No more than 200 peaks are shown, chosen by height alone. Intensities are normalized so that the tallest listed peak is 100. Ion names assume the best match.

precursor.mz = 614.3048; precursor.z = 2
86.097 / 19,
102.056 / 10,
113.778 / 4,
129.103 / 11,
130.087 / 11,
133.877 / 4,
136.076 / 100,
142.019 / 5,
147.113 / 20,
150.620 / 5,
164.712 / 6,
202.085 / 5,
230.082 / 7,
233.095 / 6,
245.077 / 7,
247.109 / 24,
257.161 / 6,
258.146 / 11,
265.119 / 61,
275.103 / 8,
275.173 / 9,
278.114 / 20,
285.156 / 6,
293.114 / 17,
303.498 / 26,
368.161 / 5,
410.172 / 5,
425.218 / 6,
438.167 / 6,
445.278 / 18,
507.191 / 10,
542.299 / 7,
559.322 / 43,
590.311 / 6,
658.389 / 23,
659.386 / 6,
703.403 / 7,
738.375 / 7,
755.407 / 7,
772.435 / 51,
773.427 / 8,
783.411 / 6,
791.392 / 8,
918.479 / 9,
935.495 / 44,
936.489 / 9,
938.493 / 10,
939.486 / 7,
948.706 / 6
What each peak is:
- y1 +K, 147.113
- y2 +Q, 275.173
- y4 +GL, 445.278
- y5 +N, 559.322
- y6 +V, 658.389
- y7 +N, 772.435
- y8 +Y, 935.495
- b2 +EY, 293.114
- y1-H2O, 129.103
- y1-NH3, 130.087
- y2-H2O, 257.161
- y2-NH3, 258.146
- y5-NH3, 542.299
- y7-NH3, 755.407
- y8-NH3, 918.479
- b2-H2O, 275.103
- b3-H2O, 438.167
- a1, 102.056
- a2, 265.119
- internal YN, 278.114
- internal NGL, 285.156
- immonium L/I, 86.097
- immonium Y, 136.076
- y6 isotope, 659.386
Call: EYYNVNGLQK - firm
Molecular formula: C55H82N14O18
Precursor mass error: +1.5 ppm
Matched intensity: 72%
Backbone bonds with an ion: 7 of 9
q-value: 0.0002
Precursor neutral mass: 1226.595 Da
Order not shown by the fragments: E1-Y2, G7-L8

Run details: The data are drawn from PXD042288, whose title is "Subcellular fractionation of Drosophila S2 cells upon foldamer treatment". Source species: Drosophila melanogaster. The sample: material: cultured cells; medium: Schneider's Drosophila medium; time: 48 h. enzyme=trypsin. Instrument: Q Exactive HF, HCD.